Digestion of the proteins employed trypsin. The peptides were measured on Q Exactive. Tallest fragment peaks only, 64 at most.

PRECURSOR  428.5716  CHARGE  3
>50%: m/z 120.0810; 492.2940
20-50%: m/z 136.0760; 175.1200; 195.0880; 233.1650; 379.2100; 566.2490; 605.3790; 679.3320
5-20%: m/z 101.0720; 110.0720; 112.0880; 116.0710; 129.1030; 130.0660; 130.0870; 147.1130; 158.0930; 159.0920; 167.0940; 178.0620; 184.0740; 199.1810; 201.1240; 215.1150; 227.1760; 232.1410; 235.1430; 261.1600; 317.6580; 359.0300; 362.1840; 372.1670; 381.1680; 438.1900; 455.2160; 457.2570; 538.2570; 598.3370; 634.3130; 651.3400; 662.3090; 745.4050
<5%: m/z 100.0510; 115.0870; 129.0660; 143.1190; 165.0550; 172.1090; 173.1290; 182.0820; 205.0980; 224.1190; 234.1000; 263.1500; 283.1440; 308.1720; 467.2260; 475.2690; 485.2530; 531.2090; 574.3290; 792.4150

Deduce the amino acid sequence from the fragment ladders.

The precursor at m/z 428.5716, charge 3+, has a neutral mass of 1282.693 Da.

Here is the y series, read from the C-terminus and starting from water plus a proton (19.018):
y1 175.1200: +156.1022 = R
y2 232.1410: +57.0210 = G
y3 379.2100: +147.0690 = F
y4 492.2940: +113.0840 = L/I
y5 605.3790: +113.0850 = L/I
Final y -> MH+: 678.32 = an unresolved gap

b series, read from the N-terminus, starting from a proton (1.007):
b2 195.0880: +194.0807 = tentatively G + H, order unknown
b3 381.1680: +186.0800 = W
b4 438.1900: +57.0220 = G
b5 566.2490: +128.0590 = Q
b6 679.3320: +113.0830 = L/I
b7 792.4150: +113.0830 = L/I

Partial sequence: [194.0807]WGQLLLFGR. L stands for leucine or isoleucine, which have the same mass.

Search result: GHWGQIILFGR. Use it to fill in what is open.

194.0807: GH, 194.080 by calculation
Whole peptide: calculated 1282.693 Da, measured 1282.693.

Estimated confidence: 0.99
Interpreted peaks: 492.2940 is y4 | 120.0810 is immonium F | 379.2100 is y3 | 566.2490 is b5 | 195.0880 is b2 | 175.1200 is y1 | 679.3320 is b6 | 605.3790 is y5 | 233.1650 is int(LF-CO) | 381.1680 is b3 | 110.0720 is immonium H | 158.0930 is y1-NH3 | 362.1840 is y3-NH3 | 438.1900 is b4 | 215.1150 is y2-NH3 | 232.1410 is y2 | 651.3400 is a6 | 372.1670 is int(WGQ) | 199.1810 is int(II-CO) | 101.0720 is immonium Q | 261.1600 is int(LF) | 159.0920 is immonium W | 538.2570 is a5 | 112.0880 is immonium R-NH3 | 167.0940 is a2 | 662.3090 is b6-NH3 | 227.1760 is int(II) | 475.2690 is y4-NH3 | 205.0980 is int(FG) | 485.2530 is int(WGQI) | 792.4150 is b7 | 182.0820 is b3-H2O^2